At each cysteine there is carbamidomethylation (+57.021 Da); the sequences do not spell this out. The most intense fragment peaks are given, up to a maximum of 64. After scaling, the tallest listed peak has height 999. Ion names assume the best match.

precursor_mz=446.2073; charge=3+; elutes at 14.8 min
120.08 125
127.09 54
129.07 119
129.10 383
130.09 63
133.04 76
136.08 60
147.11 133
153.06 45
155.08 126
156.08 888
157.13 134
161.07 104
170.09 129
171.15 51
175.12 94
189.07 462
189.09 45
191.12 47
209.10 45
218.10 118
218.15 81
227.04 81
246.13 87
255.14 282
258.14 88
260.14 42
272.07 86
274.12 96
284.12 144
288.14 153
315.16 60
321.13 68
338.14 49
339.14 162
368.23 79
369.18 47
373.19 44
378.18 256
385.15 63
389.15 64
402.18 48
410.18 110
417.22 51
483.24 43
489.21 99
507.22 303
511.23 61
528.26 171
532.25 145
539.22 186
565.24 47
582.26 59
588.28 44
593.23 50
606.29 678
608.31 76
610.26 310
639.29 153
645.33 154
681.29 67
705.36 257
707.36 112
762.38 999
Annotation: 156.08 (y1), 610.26 (b6), 255.14 (y2), 539.22 (b5), 528.26 (y4), 339.14 (b3), 639.29 (y5-17), 410.18 (b4), 368.23 (y3), 133.04 (immonium C(cam)), 321.13 (b3-18), 681.29 (b7), 582.26 (b11-18^2), 593.23 (b6-17), 402.18 (int QCL), 373.19 (int CLV)
Top candidate: SNHAEAAQCLVH
P(correct): 99%
Theoretical neutral mass: 1335.5990 Da | Mass error: +0.8 ppm | Share of listed intensity explained: 29% | Backbone bonds with an ion: 9 of 11 | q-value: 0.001 | From protein: Dedicator of cytokinesis protein 7 (DOCK7, Q96N67) | Protein positions: 1702-1713 | Precursor neutral mass: 1335.600 Da | Termini: one end was not made by the enzyme | Order not shown by the fragments: S1-H3

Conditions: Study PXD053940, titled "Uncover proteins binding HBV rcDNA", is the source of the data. Taxonomy: Homo sapiens. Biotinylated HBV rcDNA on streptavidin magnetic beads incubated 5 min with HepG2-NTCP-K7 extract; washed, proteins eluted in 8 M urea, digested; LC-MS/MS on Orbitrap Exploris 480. Enzyme used for proteolysis: trypsin. Fragmentation: HCD; instrument: Orbitrap Exploris 480.